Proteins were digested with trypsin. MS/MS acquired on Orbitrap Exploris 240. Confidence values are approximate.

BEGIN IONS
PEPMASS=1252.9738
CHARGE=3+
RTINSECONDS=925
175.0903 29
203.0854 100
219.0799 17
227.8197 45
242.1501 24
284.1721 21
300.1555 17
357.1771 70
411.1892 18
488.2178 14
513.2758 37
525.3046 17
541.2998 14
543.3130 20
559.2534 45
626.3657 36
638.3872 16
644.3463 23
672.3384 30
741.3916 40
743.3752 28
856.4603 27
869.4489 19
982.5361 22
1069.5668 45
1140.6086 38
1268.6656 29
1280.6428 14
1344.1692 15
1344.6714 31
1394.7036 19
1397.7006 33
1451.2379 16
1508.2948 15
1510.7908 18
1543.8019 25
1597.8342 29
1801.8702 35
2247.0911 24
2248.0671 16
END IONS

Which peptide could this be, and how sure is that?
AMLQDIAILTGATVISEEVGM[+15.9949]SLEQASLQDLGTAHK
Estimated probability: 99%

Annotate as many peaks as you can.
175.0903 a2 | 203.0854 b2 | 242.1501 internal LQ | 284.1721 y2 | 300.1555 internal DIA | 357.1771 internal LQD | 488.2178 internal MLQD | 513.2758 y5 | 559.2534 b5 | 626.3657 y6 | 644.3463 a6 | 672.3384 b6 | 741.3916 y7 | 743.3752 b7 | 856.4603 b8 | 869.4489 y8 | 982.5361 y9 | 1069.5668 y10 | 1140.6086 y11 | 1268.6656 y12 | 1344.1692 y26(2+) | 1344.6714 y26(2+) M+1 | 1394.7036 y27(2+) | 1397.7006 y13 | 1451.2379 y28(2+) | 1510.7908 y14 | 1597.8342 y15 | 1801.8702 y17 | 2247.0911 b22

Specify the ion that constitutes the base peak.
Assignment for m/z 203.0854: b2, i.e. the first 2 residues (AM), charge 1+.

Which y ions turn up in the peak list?
y2, y5, y6, y7, y8, y9, y10, y11, y12, y13, y14, y15, y17, y26, y27 and y28.

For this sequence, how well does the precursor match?
Error +0.9 ppm vs. calculated m/z 1252.9727.

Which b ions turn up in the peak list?
b2, b5, b6, b7, b8 and b22.